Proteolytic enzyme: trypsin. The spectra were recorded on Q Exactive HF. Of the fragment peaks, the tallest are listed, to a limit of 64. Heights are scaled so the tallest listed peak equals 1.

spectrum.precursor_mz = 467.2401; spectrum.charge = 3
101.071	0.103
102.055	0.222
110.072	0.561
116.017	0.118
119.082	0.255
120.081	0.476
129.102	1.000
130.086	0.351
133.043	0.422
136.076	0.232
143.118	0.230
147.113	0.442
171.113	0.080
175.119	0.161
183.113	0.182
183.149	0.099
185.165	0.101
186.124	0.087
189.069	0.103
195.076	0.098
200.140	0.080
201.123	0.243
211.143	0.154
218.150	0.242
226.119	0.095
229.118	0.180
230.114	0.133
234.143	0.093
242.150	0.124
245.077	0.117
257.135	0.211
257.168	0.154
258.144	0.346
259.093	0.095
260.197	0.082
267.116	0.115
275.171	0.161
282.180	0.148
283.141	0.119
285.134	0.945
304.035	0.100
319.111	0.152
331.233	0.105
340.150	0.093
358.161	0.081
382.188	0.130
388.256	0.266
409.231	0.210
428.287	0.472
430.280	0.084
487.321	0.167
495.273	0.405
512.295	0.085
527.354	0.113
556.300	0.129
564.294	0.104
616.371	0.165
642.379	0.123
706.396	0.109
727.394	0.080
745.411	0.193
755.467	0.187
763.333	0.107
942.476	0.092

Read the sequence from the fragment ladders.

Precursor m/z 467.2401, charge 3+, neutral mass 1398.698 Da.

y-ion ladder, read starting at the C-terminus, from H2O plus a proton (19.018):
y1 147.113: +128.095 = K
y2 275.171: +128.058 = Q
y3 388.256: +113.085 = L/I
y4 487.321: +99.065 = V
y5 616.371: +129.050 = E
y6 745.411: +129.040 = E
Remaining mass between the last y ion and MH+: 654.29 = unidentified residues

From a start of one proton (1.007), the b ions read from the N-terminal end:
b2 285.134: +284.127 = maybe F + H; order not shown
b3 382.188: +97.054 = P
b4 495.273: +113.085 = L/I

Across the two ladders, b 495.273 to the complement of y 745.411: 160.03 = C(+57.02)

These singly charged ions give only part of the sequence: [gap 284.127]PLC[Carbamidomethyl]EEVLQK. Any L could be I.

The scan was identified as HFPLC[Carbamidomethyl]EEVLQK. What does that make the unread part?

- HF: calculated 284.127, observed 284.127
Whole peptide: calculated 1398.697 Da, measured 1398.698.

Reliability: almost certain
Interpreted peaks:
  147.113 y1
  275.171 y2
  388.256 y3
  487.321 y4
  616.371 y5
  745.411 y6
  285.134 b2
  382.188 b3
  495.273 b4
  129.102 y1-H2O
  130.086 y1-NH3
  258.144 y2-NH3
  727.394 y6-H2O
  257.135 a2
  340.150 int. EEV-H2O
  358.161 int. EEV
  101.071 Q immonium
  102.055 E immonium
  110.072 H immonium
  120.081 F immonium
  133.043 C(cam) immonium